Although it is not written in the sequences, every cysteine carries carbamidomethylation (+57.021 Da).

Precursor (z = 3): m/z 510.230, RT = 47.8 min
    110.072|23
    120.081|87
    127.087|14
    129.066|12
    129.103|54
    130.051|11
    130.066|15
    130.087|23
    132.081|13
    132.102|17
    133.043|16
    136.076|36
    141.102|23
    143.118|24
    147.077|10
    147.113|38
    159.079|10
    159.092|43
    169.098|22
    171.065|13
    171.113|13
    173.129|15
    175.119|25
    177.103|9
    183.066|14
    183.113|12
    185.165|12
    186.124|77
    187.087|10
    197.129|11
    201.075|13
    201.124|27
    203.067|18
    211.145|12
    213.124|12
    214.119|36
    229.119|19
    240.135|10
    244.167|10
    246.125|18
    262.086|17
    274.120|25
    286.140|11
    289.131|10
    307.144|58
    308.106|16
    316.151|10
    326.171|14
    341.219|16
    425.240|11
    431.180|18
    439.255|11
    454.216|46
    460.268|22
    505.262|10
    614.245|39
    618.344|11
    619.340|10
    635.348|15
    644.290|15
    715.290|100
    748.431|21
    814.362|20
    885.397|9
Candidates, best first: {"NVSDLDAVTCFCK": "99%"}
Modifications: only the fixed ones
Calculated mass: 1527.6698 Da
Explained intensity: 47%
Bond coverage: 8 of 12
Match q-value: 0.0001
Neutral mass: 1527.668 Da
Peak identities:
715.290  y5+
120.081  imm(F)
186.124  a2+
307.144  y2+
129.103  y1-H2O+
454.216  y3+
614.245  y4+
147.113  y1+
214.119  b2+
130.087  y1-NH3+
814.362  y6+
431.180  internal SDLD
133.043  imm(C(cam))
644.290  b6+
286.140  internal DAV
289.131  y2-H2O+
316.151  internal SDL
885.397  y7+

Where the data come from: Experimental condition: organism: Arabidopsis thaliana; strain: Columbia; material: submerged culture medium; genotype: wild type; medium: B5 liquid medium with 1% sucrose; extract: Lys-C/trypsin digest. Digestion protease: trypsin. Run on Q Exactive, fragmented with HCD.